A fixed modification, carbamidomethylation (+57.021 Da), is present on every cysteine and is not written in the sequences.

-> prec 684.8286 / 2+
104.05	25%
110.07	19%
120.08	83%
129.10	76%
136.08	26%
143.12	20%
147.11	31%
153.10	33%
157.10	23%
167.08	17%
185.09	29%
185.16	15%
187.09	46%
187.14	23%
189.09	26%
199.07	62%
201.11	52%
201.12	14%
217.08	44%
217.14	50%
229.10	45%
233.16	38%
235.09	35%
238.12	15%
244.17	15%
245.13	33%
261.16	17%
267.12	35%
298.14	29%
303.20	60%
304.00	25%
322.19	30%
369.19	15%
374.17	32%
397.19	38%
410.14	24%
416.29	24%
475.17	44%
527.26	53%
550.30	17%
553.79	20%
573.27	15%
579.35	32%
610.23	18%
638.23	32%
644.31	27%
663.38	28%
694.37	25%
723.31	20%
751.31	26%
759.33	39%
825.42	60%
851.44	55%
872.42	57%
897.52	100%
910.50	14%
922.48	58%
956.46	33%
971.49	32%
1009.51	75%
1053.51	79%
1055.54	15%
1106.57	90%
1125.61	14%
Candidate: MMPSAGMLVEFR
Chance of being right: 99%
Molecular formula: C59H97N15O16S3
Bond coverage: 7 of 11
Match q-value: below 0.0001
Neutral mass: 1367.643 Da
Labelled peaks:
322.19	y2 +FR
550.30	y4 +VE
663.38	y5 +L
851.44	y7 +GM
922.48	y8 +A
1009.51	y9 +S
1106.57	y10 +P
553.79	y10(2+)
235.09	a2
104.05	imm M
120.08	imm F

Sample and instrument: Sample from Helicobacter cinaedi CCUG 18818 = ATCC BAA-847. Sample conditions: strain: ATCC BAA-847. The enzyme used for digestion was trypsin. Instrument of acquisition: Q Exactive HF.